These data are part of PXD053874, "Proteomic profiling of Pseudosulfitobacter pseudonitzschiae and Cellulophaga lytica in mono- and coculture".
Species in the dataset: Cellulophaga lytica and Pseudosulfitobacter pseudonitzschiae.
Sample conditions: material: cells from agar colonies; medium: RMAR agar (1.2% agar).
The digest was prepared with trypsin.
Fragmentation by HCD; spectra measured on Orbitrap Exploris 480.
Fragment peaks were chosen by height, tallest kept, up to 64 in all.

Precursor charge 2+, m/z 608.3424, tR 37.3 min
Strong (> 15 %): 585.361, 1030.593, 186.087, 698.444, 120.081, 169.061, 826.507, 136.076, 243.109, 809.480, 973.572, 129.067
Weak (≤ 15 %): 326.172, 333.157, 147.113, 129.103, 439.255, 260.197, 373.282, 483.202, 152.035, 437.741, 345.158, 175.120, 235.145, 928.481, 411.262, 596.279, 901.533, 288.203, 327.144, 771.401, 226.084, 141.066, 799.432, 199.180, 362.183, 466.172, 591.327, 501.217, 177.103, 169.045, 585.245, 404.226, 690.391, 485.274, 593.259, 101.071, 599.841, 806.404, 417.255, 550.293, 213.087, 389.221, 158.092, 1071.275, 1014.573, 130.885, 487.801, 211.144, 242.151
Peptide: GQGFQLPDIIK (firm, 99%)
Molecular formula: C56H90N14O16
Monoisotopic mass: 1214.6659 Da
Intensity explained: 66%
Bonds covered: 8 of 10
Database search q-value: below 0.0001
Order not fixed by the main ion series: G1-Q2, P7-D8
Peak labels: {"y5": 585.361, "y9": 1030.593, "b2": 186.087, "y6": 698.444, "imm(F)": 120.081, "b2-NH3": 169.061, "y7": 826.507, "b3": 243.109, "y7-NH3": 809.480, "y8": 973.572, "int(LPD)": 326.172, "int(QGF)": 333.157, "y1": 147.113, "y1-H2O": 129.103, "int(LPDI)": 439.255, "y2": 260.197, "y3": 373.282, "b3-NH3": 226.084, "imm(Q)": 101.071, "int(PD)": 213.087, "int(FQL)": 389.221, "a2": 158.092, "int(LP)": 211.144, "int(QL)": 242.151}